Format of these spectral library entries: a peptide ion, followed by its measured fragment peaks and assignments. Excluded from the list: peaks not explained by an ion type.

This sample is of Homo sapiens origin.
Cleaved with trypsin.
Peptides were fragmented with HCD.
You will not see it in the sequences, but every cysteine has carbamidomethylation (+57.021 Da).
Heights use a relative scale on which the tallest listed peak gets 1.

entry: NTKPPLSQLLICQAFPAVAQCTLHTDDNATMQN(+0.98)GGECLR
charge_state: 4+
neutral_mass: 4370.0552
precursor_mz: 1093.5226
mz: [308.197, 326.182, 327.166, 339.202, 344.194, 360.134, 402.180, 433.740, 448.234, 467.263, 490.283, 507.202, 523.288, 546.824, 634.299, 651.382, 691.319, 782.925, 806.346, 866.473, 917.379, 934.398, 979.561, 1065.431, 1166.492, 1196.995, 1205.731, 1237.538, 1322.056, 1330.569, 1351.574, 1439.620, 1466.590, 1583.679, 1682.665, 1819.736]
int: [0.08, 0.07, 0.05, 0.05, 0.08, 0.30, 0.06, 0.07, 0.08, 0.05, 0.12, 0.07, 0.07, 0.07, 0.06, 0.06, 1.00, 0.06, 0.44, 0.23, 0.05, 0.17, 0.23, 0.11, 0.10, 0.06, 0.21, 0.07, 0.11, 0.50, 0.16, 0.08, 0.09, 0.08, 0.10, 0.09]
annotation: ["internal PPL", "b3-18", "b3-17", "internal PAVA", "b3", "internal CQA", "internal ICQ", "b8^2", "y3", "internal PAVAQ", "b9^2", "internal CQAF", "internal PPLSQ", "b10^2", "y5", "b6", "y6", "b14^2", "y7", "b8", "y8-17", "y8", "b9", "y9", "y10", "y21^2", "b11", "y11", "y24-17^2", "y24^2", "y12", "y26^2", "y13", "y28^2", "y15", "y16"]
Chance of being right: 99%